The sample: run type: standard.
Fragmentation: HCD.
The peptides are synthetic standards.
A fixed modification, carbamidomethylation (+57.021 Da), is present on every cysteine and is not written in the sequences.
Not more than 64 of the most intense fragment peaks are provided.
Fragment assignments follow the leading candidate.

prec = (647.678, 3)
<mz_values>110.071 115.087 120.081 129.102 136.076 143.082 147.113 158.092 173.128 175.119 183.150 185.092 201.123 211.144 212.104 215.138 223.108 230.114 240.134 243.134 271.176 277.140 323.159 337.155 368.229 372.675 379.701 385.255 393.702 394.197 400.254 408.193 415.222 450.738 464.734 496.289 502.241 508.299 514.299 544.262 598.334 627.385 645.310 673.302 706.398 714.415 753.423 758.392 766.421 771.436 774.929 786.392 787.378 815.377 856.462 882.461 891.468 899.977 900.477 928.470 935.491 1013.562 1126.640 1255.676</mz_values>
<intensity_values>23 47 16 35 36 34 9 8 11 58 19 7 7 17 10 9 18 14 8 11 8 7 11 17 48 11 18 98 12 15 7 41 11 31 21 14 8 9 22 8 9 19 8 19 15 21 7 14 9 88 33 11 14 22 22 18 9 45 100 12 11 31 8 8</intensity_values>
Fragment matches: y1 (175.12), y3 (385.26), y4 (514.30), y5 (627.39), y6 (714.42), y7 (771.44), y8 (900.48), y8 2+ (450.74), y9 (1013.56), y10 (1126.64), y12 2+ (706.40), y13 2+ (774.93), y14 2+ (856.46), y15 2+ (899.98), y16 2+ (935.49), b2 (143.08), b3 (230.11), b7 (815.38), b7 2+ (408.19), b8 (928.47), b8 2+ (464.73), y1-NH3 (158.09), y2-NH3 (271.18), y3-NH3 (368.23), y4-H2O (496.29), y7-H2O (753.42), y8-H2O (882.46), y13-NH3 2+ (766.42), y15-NH3 2+ (891.47), b3-H2O (212.10), a2 (115.09), SL-CO internal (173.13), PL-CO internal (183.15), SL internal (201.12), PL internal (211.14), EI-CO internal (215.14), EI internal (243.13), SYHR internal (544.26), imm. H (110.07), imm. Y (136.08)
Peptide matches:
1. AASYHREILEGSLEPLR | almost certain
Monoisotopic mass: 1940.0116 Da | Backbone bonds with an ion: 14 of 16 | Neutral mass: 1940.012 Da